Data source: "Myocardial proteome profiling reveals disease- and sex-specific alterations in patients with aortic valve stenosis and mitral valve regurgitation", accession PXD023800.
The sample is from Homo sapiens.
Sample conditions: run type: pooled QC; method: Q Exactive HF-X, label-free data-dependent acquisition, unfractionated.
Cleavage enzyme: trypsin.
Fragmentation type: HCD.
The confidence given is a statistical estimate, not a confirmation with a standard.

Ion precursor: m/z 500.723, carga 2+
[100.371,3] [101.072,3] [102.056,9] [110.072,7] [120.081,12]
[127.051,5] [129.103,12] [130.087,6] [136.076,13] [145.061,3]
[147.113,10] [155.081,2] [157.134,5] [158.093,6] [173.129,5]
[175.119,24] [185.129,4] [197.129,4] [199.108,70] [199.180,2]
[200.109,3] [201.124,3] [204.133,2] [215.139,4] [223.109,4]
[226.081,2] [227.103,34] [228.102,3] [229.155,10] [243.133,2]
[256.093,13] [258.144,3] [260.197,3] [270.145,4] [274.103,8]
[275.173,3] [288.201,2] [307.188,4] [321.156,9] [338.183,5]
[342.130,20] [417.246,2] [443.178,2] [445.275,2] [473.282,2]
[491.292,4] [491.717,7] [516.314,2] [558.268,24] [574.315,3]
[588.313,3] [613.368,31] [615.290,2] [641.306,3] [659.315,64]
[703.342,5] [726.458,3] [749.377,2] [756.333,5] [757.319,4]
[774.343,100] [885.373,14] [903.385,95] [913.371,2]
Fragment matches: 102.06: Imm-E; 136.08: Imm-Y; 158.09: y1-NH3; 175.12: y1; 199.11: a2; 227.10: b2; 256.09: int. DTG-H2O; 274.10: int. DTG; 321.16: y2-NH3; 338.18: y2; 342.13: b3; 443.18: b4; 491.72: precursor-H2O++; 558.27: y4; 641.31: y5-H2O; 659.32: y5; 756.33: y6-H2O; 757.32: y6-NH3; 774.34: y6; 885.37: y7-H2O; 903.39: y7
Peptide candidates: {"PEDTGYYR": "high"}
Modified residues: none
Formula: C44H61N11O16
Calculated mass: 999.4298 Da
Share of listed intensity explained: 72%
Organism: Homo sapiens
Measured neutral mass: 999.431 Da
Order not fixed by the main ion series: G5-Y6